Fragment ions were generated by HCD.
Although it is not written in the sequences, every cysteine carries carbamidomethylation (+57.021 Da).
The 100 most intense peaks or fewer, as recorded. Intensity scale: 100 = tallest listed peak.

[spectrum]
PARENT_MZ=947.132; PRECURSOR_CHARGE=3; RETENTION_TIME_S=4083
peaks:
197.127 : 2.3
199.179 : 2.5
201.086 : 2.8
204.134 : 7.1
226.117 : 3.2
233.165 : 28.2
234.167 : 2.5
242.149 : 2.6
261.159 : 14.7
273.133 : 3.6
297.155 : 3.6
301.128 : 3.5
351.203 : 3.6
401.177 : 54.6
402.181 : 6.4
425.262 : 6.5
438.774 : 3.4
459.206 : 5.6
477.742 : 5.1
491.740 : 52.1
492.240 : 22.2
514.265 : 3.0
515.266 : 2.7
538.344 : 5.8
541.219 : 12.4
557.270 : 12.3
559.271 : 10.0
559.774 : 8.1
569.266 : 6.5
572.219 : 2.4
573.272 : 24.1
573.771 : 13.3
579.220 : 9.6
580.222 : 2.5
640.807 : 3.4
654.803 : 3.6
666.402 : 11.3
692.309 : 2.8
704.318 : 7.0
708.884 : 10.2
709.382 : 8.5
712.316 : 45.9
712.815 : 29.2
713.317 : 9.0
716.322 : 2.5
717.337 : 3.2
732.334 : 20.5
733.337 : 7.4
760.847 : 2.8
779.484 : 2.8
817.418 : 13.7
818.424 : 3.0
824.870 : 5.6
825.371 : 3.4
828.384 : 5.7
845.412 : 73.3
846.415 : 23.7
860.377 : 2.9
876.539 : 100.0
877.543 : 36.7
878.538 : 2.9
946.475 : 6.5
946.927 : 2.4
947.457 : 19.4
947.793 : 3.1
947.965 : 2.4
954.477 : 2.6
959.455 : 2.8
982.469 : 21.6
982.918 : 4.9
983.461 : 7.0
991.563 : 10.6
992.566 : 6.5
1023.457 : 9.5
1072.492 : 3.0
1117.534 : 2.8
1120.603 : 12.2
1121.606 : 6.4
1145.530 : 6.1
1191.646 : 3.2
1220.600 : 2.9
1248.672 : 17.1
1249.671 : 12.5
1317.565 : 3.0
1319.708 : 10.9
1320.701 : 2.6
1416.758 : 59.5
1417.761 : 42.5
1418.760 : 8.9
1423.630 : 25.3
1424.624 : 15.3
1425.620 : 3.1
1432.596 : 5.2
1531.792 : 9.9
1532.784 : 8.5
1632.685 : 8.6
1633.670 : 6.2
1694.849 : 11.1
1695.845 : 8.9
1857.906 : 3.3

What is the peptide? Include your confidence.
REDPAYLHYYDPAGAEDPLGAIHLR
Match confidence: confident
Other candidates: none in contention

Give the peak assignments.
425.262 [y3], 538.344 [y4], 666.402 [y6], 779.484 [y7], 876.539 [y8], 438.774 [y8++], 991.563 [y9], 1120.603 [y10], 1191.646 [y11], 1248.672 [y12], 1319.708 [y13], 1416.758 [y14], 708.884 [y14++], 1531.792 [y15], 1694.849 [y16], 1857.906 [y17], 401.177 [b3], 569.266 [b5], 732.334 [b6], 845.412 [b7], 982.469 [b8], 491.740 [b8++], 1145.530 [b9], 573.272 [b9++], 654.803 [b10++], 1423.630 [b11], 712.316 [b11++], 760.847 [b12++], 824.870 [b14++], 860.377 [b15++], 261.159 [y4-NH3++], 828.384 [b7-NH3], 817.418 [a7], 954.477 [a8], 1117.534 [a9], 201.086 [int. AE], 226.117 [int. PAG], 242.149 [int. LGA], 273.133 [int. HY-CO], 297.155 [int. PAGA], 301.128 [int. HY], 579.220 [int. HYYD], 402.181 [b3 isotope], 492.240 [b8++ isotope], 573.771 [b9++ isotope], 580.222 [int. HYYD isotope], 709.382 [y14++ isotope], 712.815 [b11++ isotope], 713.317 [b11++ 2nd isotope], 733.337 [b6 isotope], 818.424 [a7 isotope], 825.371 [b14++ isotope], 846.415 [b7 isotope], 877.543 [y8 isotope], 878.538 [y8 2nd isotope], 992.566 [y9 isotope], 1121.606 [y10 isotope], 1249.671 [y12 isotope], 1320.701 [y13 isotope], 1417.761 [y14 isotope], 1418.760 [y14 2nd isotope], 1424.624 [b11 isotope], 1425.620 [b11 2nd isotope], 1532.784 [y15 isotope], 1695.845 [y16 isotope]